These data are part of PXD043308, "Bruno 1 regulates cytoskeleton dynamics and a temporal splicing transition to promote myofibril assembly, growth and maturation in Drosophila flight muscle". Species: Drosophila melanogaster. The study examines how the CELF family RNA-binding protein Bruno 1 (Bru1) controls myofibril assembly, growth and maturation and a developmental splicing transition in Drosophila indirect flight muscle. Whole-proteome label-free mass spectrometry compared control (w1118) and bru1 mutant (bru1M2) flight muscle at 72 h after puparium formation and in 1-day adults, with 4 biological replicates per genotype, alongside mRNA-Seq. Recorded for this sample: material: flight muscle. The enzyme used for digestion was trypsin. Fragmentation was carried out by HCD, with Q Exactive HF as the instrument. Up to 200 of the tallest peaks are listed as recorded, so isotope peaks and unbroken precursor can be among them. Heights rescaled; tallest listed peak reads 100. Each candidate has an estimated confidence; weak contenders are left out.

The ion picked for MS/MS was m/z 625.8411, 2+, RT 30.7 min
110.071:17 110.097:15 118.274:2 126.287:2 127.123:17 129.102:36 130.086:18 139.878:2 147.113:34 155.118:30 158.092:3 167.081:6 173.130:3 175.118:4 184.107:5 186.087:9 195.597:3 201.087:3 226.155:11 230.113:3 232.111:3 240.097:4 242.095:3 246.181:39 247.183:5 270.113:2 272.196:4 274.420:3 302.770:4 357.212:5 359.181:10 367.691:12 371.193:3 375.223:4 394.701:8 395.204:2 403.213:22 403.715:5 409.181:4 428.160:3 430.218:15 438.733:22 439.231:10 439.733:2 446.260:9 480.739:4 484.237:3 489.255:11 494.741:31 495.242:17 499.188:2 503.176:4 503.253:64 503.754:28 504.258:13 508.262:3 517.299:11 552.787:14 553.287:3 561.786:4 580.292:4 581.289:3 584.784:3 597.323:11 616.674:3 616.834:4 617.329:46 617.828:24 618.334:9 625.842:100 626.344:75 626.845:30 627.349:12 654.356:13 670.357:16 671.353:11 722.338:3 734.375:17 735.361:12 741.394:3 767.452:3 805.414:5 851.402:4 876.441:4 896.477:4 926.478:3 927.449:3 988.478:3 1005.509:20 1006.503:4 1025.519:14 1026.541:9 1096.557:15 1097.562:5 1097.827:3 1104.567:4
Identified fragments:
  110.071 immonium H
  127.123 a1
  129.102 y1-H2O
  130.086 y1-NH3
  147.113 y1
  155.118 b1
  201.087 internal AE
  226.155 b2
  246.181 y2
  247.183 y2 isotope
  357.212 y3-H2O
  359.181 b6-NH3 2+
  367.691 b6 2+
  371.193 internal AAEV
  375.223 y3
  394.701 b7-NH3 2+
  395.204 b7-NH3 2+ isotope
  403.213 b7 2+
  403.715 b7 2+ isotope
  409.181 internal HAAE
  430.218 b8-NH3 2+
  438.733 b8 2+
  439.231 b8 2+ isotope
  439.733 b8 2+ 2nd isotope
  446.260 y4
  484.237 b4
  494.741 b9-NH3 2+
  495.242 b9-NH3 2+ isotope
  503.253 b9 2+
  503.754 b9 2+ isotope
  504.258 b9 2+ 2nd isotope
  517.299 y5
  552.787 b10 2+
  553.287 b10 2+ isotope
  580.292 b5-NH3
  597.323 b5
  616.834 precursor-H2O 2+
  617.329 precursor-NH3 2+
  617.828 precursor-NH3 2+ isotope
  618.334 precursor-NH3 2+ 2nd isotope
  625.842 precursor 2+
  626.344 precursor 2+ isotope
  626.845 precursor 2+ 2nd isotope
  627.349 precursor 2+ 3rd isotope
  654.356 y6
  734.375 b6
  767.452 y7
  805.414 b7
  876.441 b8
  896.477 y8
  988.478 b9-NH3
  1005.509 b9
  1006.503 b9 isotope
  1025.519 y9
  1096.557 y10
  1097.562 y10 isotope
  1104.567 b10
Best hit: (+26)-KAEELHAAEVK, 90%
Calculated monoisotopic mass: 1249.6667 Da
Mass error: +0.8 ppm
Share of listed intensity explained: 84%
Backbone bonds with an ion: 10 of 10
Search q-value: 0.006
Order not shown by the fragments: none